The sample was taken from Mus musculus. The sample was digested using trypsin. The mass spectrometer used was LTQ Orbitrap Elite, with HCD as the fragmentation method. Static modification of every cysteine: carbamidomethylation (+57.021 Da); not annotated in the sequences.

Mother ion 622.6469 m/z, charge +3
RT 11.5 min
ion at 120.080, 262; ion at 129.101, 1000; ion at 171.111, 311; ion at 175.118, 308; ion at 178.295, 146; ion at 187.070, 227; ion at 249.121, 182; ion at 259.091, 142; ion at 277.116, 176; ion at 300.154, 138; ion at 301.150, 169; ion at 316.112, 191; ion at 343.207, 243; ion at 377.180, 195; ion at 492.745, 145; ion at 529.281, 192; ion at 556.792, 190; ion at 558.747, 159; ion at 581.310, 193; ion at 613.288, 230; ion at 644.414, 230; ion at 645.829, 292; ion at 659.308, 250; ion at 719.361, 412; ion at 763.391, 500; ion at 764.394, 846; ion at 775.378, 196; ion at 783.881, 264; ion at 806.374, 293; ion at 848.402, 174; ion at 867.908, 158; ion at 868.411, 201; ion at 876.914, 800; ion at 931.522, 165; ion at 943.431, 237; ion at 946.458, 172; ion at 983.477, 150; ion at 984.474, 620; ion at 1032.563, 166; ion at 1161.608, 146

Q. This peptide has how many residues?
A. Its length is 16 residues.

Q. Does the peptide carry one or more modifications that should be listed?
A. None to report.

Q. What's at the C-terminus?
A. K = lysine.

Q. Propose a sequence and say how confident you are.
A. {"LGEEFEETTADNRKVK": "99%"}

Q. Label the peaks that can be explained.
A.
y1-H2O 129.10
y15^2 876.91
y12^2 719.36
b2 171.11
y11^2 645.83
y13^2 783.88
immonium F 120.08
y5 644.41
y15-H2O^2 13C 868.41
y13-NH3^2 775.38
y10^2 581.31
internal GEE 316.11
y14^2 848.40
y9 1032.56
y8 931.52
y15-H2O^2 867.91
y10 1161.61
b3 300.15

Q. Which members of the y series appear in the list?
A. y5, y8, y9, y10, y11, y12, y13, y14 and y15.